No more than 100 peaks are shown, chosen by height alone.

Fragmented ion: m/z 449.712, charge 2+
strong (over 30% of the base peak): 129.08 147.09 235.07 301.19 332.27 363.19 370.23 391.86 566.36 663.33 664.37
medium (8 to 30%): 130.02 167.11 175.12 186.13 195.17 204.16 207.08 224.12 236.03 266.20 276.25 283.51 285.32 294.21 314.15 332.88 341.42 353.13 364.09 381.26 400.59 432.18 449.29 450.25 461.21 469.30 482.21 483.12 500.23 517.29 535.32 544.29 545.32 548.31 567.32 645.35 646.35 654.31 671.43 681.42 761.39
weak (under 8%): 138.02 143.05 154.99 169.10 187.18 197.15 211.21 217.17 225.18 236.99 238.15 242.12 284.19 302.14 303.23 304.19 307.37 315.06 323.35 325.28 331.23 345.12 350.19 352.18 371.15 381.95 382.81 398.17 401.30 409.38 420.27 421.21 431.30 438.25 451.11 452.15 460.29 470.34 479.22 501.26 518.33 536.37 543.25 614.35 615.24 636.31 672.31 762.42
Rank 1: HPPVS[Phospho]PGK (99%)
Modified residues: phosphorylation on S5
Monoisotopic mass: 897.4110 Da
Bonds covered: 7 of 7
Measured neutral mass: 897.409 Da
Fragment assignments:
mz,ion
129.08,y1-H2O
147.09,y1
186.13,y2-H2O
204.16,y2
207.08,a2
217.17,b2-H2O
235.07,b2
301.19,y3
304.19,a3
314.15,b3-H2O
332.27,b3
370.23,y4-H3PO4
371.15,y4-H3PO4 isotope
381.26,y7 2+
431.30,b4
469.30,y5-H3PO4
470.34,y5-H3PO4 isotope
500.23,b5-H3PO4
501.26,b5-H3PO4 isotope
566.36,y6-H3PO4
654.31,b7-H3PO4
663.33,y7-H3PO4
664.37,y6
761.39,y7
762.42,y7 isotope

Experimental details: Sample source (organism): Mus musculus. Instrument: Orbitrap Fusion Lumos. Low-resolution MS/MS; allow 0.5 m/z on fragment masses.